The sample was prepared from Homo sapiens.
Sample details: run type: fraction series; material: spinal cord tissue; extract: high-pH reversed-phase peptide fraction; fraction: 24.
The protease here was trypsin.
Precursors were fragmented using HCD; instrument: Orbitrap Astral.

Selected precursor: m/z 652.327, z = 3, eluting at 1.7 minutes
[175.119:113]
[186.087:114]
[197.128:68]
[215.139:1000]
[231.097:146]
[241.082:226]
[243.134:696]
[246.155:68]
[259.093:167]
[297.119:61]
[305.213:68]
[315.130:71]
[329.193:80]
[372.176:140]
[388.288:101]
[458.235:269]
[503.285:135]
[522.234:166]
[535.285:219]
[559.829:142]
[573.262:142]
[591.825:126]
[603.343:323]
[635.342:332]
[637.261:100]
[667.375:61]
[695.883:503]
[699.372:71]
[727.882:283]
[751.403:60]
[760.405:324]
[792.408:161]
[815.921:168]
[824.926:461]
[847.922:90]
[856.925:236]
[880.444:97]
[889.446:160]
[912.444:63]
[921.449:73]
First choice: LEEEGQSLK[+304.2071]DEM[+15.9949]AR, secure
PTMs: a TMTpro tag on K9 and oxidation on M12
Chemical formula: C74[13C]7H136N20[15N]2O31S
Backbone bonds with an ion: 12 of 13
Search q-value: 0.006
Stretches of unproven order: E11-M12
Fragment ions:
- y1, 175.119
- int GQ, 186.087
- a2, 215.139
- int EE-CO, 231.097
- int EE-H2O, 241.082
- b2, 243.134
- y2, 246.155
- int EE, 259.093
- int EGQ-H2O, 297.119
- whole tag, 305.213
- int EGQ, 315.130
- y3-CH4SO, 329.193
- b3, 372.176
- y4-CH4SO, 458.235
- y6-CH4SO++, 503.285
- y4, 522.234
- y6++, 535.285
- y7-CH4SO++, 559.829
- y5-CH4SO, 573.262
- y7++, 591.825
- y8-CH4SO++, 603.343
- y8++, 635.342
- y5, 637.261
- y9-CH4SO++, 667.375
- y10-CH4SO++, 695.883
- y9++, 699.372
- y10++, 727.882
- y11-CH4SO++, 760.405
- y11++, 792.408
- y12-CH4SO++, 824.926
- y12-H2O++, 847.922
- y12++, 856.925
- y13-CH4SO++, 889.446
- y13-H2O++, 912.444
- y13++, 921.449